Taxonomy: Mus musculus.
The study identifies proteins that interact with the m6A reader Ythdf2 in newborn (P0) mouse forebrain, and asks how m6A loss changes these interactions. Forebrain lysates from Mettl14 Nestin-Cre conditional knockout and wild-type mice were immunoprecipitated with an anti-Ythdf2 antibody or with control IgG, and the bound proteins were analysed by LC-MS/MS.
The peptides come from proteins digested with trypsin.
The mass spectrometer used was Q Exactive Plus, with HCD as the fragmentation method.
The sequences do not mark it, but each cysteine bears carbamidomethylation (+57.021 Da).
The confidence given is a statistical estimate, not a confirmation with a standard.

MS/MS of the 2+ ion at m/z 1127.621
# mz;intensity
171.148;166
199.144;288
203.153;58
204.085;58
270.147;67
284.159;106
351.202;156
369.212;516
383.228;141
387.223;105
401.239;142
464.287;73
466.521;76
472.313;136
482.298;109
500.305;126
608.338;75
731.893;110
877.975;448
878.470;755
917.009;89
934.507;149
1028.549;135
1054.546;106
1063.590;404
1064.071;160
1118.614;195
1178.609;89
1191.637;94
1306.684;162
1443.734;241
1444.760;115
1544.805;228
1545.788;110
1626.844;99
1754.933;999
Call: VVSTLPITHQDWLRGKEFK [99%]
Formula: C104H164N28O28 | Matched intensity: 78% | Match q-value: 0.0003 | Neutral mass: 2253.227 Da | Stretches of unproven order: S3-T4, P6-I7, W12-R14, G15-K19
Peaks accounted for: 171.148 -> a2, 199.144 -> b2, 369.212 -> b4-H2O, 387.223 -> b4, 401.239 -> internal VSTL, 472.313 -> a5, 482.298 -> b5-H2O, 500.305 -> b5, 608.338 -> y5, 877.975 -> y14^2, 878.470 -> y14^2 13C, 934.507 -> y15^2, 1028.549 -> y17^2, 1063.590 -> y8, 1118.614 -> precursor-H2O^2, 1178.609 -> y9, 1191.637 -> b11, 1306.684 -> y10, 1443.734 -> y11, 1544.805 -> y12, 1754.933 -> y14